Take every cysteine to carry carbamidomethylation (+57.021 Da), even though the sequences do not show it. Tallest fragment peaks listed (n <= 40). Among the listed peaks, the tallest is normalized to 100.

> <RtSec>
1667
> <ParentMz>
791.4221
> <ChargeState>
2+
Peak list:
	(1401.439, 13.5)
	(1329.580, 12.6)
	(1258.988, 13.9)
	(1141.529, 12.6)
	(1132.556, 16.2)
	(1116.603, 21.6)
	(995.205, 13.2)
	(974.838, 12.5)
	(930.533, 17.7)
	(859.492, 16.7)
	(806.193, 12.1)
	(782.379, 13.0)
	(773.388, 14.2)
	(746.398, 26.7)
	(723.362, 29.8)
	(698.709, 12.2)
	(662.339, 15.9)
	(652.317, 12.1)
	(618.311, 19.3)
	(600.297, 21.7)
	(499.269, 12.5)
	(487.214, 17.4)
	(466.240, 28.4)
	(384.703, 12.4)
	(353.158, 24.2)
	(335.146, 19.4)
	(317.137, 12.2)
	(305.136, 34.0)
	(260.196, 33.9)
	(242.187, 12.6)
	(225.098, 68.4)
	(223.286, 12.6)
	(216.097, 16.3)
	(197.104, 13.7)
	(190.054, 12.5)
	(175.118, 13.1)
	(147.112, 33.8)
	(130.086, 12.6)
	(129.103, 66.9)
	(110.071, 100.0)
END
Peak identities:
| m/z | ion |
|---|---|
| 147.112 | y(1) +K |
| 260.196 | y(2) +I |
| 618.311 | y(5) +NED |
| 746.398 | y(6) +K |
| 859.492 | y(7) +I |
| 930.533 | y(8) +A |
| 1116.603 | y(9) +W |
| 225.098 | b(2) +HS |
| 353.158 | b(3) +Q |
| 466.240 | b(4) +I |
| 652.317 | b(5) +W |
| 723.362 | b(6) +A |
| 129.103 | y(1)-H2O |
| 130.086 | y(1)-NH3 |
| 242.187 | y(2)-H2O |
| 600.297 | y(5)-H2O |
| 335.146 | b(3)-H2O |
| 197.104 | a(2) |
| 216.097 | int(SQ) |
| 487.214 | int(KNED) |
| 499.269 | int(QIWA) |
| 110.071 | imm(H) |
Top hit: HSQIWAIKNEDIK
Conf.: 99%
Elemental formula: C71H112N20O21
Mass error: -0.9 ppm
Observed mass: 1580.830 Da

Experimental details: The sample: run type: standard. Ion dissociation was performed by HCD. Origin: chemical peptide synthesis.